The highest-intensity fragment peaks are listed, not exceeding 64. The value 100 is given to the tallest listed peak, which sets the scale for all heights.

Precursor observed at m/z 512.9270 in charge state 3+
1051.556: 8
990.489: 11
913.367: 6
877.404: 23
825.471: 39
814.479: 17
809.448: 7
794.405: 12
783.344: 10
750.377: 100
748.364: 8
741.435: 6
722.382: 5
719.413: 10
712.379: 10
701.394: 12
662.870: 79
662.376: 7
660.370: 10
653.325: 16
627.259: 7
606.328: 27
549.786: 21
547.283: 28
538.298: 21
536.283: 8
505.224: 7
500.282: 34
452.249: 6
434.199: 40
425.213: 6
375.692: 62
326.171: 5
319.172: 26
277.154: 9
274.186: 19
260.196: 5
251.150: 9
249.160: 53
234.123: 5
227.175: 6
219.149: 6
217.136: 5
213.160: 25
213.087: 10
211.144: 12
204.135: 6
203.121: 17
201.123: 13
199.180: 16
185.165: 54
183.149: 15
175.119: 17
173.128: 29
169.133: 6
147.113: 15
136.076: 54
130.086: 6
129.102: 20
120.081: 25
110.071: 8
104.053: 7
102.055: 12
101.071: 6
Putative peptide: LHPDLN(deam)GELIDGSR (prob. 0.90)
PTMs: deamidation on N6
Molecular formula: C65H105N19O24
Calculated mass: 1535.7580 Da
Error: +0.8 ppm
Matched intensity: 16%
Bonds covered: 7 of 13
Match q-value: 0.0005
Precursor neutral mass: 1535.759 Da
Fragment assignments:
434.199	y4+
547.283	y5+
319.172	y3+
877.404	b8+
175.119	y1+
102.055	immonium E
990.489	b9+
660.370	y6+
251.150	b2+
748.364	b7+
110.071	immonium H

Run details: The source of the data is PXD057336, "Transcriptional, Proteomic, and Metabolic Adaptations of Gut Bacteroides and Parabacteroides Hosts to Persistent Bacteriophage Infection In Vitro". The proteins were cleaved with trypsin. Recorded with HCD fragmentation (instrument: Orbitrap Exploris 480).